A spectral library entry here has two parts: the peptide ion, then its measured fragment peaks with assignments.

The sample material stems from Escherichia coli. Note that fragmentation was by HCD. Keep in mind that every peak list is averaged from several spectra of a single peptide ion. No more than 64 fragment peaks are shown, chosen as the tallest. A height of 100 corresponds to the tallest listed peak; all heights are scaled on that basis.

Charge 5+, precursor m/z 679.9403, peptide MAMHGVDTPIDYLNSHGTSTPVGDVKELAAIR
- 249.1617 | 8
- 251.1041 | 13 <internal DY-CO>
- 279.0992 | 11 <internal DY>
- 326.1727 | 22 <internal PID>
- 369.1792 | 16 <internal PVGD>
- 400.7556 | 17 <y7 2+>
- 408.1836 | 7
- 409.1848 | 8 <internal HGVD>
- 413.1747 | 8 <b8-H2O 2+>
- 422.1804 | 10 <b8 2+>
- 430.2803 | 14 <y4>
- 447.7044 | 9
- 448.6945 | 16
- 450.2907 | 30 <y8 2+>
- 461.7017 | 15 <b9-H2O 2+>
- 468.2476 | 13 <internal PVGDV>
- 470.7070 | 15 <b9 2+>
- 471.1918 | 13 <b4>
- 528.2071 | 9 <b5>
- 536.3149 | 15 <y10 2+>
- 543.3651 | 22 <y5>
- 567.3184 | 19
- 584.3272 | 9 <y17 3+>
- 611.2609 | 9
- 627.2757 | 18 <b6>
- 634.3769 | 37 <y12 2+>
- 639.0923 | 22
- 639.3429 | 30
- 651.3500 | 15 <y19 3+>
- 672.4086 | 54 <y6>
- 684.8943 | 12 <y13 2+>
- 689.0426 | 21 <y20 3+>
- 694.3001 | 8
- 712.3096 | 12
- 728.4156 | 8 <y14 2+>
- 742.3027 | 37 <b7>
- 743.4161 | 28
- 743.7315 | 38
- 775.7390 | 9
- 776.0688 | 18
- 778.9399 | 7 <y15 2+>
- 781.7411 | 100 <y22 3+>
- 799.3214 | 26
- 800.3378 | 10
- 800.5039 | 33 <y7>
- 807.4538 | 33 <y16 2+>
- 815.3554 | 8 <a8>
- 819.4364 | 30 <y23 3+>
- 825.3409 | 49 <b8-H2O>
- 843.3529 | 68 <b8>
- 851.7884 | 25 <y24 3+>
- 852.7765 | 11
- 875.9807 | 18 <y17 2+>
- 882.4427 | 11
- 899.5778 | 11 <y8>
- 919.4978 | 13 <y18 2+>
- 976.5224 | 16 <y19 2+>
- 1058.4572 | 9
- 1071.6235 | 30 <y10>
- 1076.4681 | 9
- 1168.5226 | 7 <b11>
- 1267.7466 | 20 <y12>
- 1268.7664 | 13 <y12 13C>
- 1444.6420 | 11
Probability correct: 99%